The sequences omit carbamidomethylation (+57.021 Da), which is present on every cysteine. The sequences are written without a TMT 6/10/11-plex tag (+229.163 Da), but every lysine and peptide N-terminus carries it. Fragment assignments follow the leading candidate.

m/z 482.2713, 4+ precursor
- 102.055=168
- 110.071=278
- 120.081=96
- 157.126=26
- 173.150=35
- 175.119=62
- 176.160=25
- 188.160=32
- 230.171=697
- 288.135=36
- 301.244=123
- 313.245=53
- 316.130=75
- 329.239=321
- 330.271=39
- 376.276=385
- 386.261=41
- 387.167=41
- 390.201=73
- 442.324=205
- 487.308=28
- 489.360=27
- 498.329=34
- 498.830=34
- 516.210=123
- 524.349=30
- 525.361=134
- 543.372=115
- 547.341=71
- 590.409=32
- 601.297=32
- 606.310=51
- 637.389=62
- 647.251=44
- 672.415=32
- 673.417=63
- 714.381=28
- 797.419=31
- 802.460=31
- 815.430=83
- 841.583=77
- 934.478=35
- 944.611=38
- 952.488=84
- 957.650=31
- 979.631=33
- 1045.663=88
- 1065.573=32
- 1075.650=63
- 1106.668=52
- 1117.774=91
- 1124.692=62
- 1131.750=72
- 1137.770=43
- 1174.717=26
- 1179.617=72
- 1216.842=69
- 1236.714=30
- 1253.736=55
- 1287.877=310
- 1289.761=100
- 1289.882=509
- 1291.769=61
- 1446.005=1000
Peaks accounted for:
ion	m/z
imm. H	110.071
whole tag	230.171
y1	376.276
b1	390.201
y3	547.341
b3	601.297
b4	714.381
b5-H2O	797.419
b5	815.430
b6-H2O	934.478
b6	952.488
b7	1065.573
b8	1179.617
Call: CPNLTHLNLSGNK
Estimated confidence: 99%
Calculated monoisotopic mass: 1925.0559 Da
Error: +0.1 ppm
Intensity explained: 27%
Backbone bonds with an ion: 9 of 12
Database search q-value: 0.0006
Protein match: Acidic leucine-rich nuclear phosphoprotein 32 family member A (ANP32A, P39687)
Protein's organism: Homo sapiens
Measured neutral mass: 1925.056 Da
Stretches of unproven order: P2-N3, L9-S10, G11-N12

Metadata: Sample species: Homo sapiens. Sample details: strain: iPSC line with NKX2-1 GFP and SFTPC tdTomato reporters; material: iPSC-derived alveolar epithelial type 2 cells; genotype: doxycycline-inducible KRAS G12D in AAVS1; extract: whole proteome; tmt mix: doxycycline vs vehicle. Proteins were proteolysed with trypsin. Analysis was carried out on Q Exactive HF-X. Charge deconvolution was applied to those fragments whose charge was readable.